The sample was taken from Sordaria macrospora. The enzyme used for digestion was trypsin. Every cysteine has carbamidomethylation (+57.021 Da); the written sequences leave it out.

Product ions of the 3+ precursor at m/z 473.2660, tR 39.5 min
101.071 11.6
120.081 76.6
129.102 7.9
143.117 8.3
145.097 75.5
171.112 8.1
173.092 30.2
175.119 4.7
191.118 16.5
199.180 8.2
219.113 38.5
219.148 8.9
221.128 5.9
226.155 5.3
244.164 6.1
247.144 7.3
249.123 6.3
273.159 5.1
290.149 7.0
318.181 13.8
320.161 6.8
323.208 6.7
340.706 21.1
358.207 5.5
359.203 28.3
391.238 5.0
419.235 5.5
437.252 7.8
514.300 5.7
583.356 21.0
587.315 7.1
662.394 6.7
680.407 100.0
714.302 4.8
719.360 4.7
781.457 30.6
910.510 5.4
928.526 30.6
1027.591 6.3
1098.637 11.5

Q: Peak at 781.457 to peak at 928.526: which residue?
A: Spacing 147.069 -> phenylalanine (F), residue mass 147.068.

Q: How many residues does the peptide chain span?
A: Number of residues: 13.

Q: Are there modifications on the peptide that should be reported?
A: No, there is none to report.

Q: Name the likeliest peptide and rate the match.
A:
  TAFAVFTPPKNPK | 99%

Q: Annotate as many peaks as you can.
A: 244.16: y2, 358.21: y3, 583.36: y5, 680.41: y6, 340.71: y6++, 781.46: y7, 391.24: y7++, 928.53: y8, 1027.59: y9, 514.30: y9++, 1098.64: y10, 173.09: b2, 320.16: b3, 129.10: y1-H2O, 226.16: y2-H2O, 910.51: y8-H2O, 145.10: a2, 143.12: internal AV-CO, 171.11: internal AV, 191.12: internal AF-CO, 219.11: internal AF, 219.15: internal VF-CO, 221.13: internal FT-CO, 247.14: internal VF, 249.12: internal FT, 290.15: internal AFA, 318.18: internal FAV, 323.21: internal PPK, 437.25: internal PPKN, 120.08: imm. F

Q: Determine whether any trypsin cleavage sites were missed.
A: After K10; 1 in total.

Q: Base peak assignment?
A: m/z 680.407 is assigned as y6, that is, the last 6 residues (PPKNPK), charge 1+.

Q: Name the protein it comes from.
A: Mitochondrial ribosomal protein (SMACR_02212, A0A8S8ZRM3), residues 135 to 147.

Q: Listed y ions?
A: y2, y3, y5, y6, y7, y8, y9 and y10.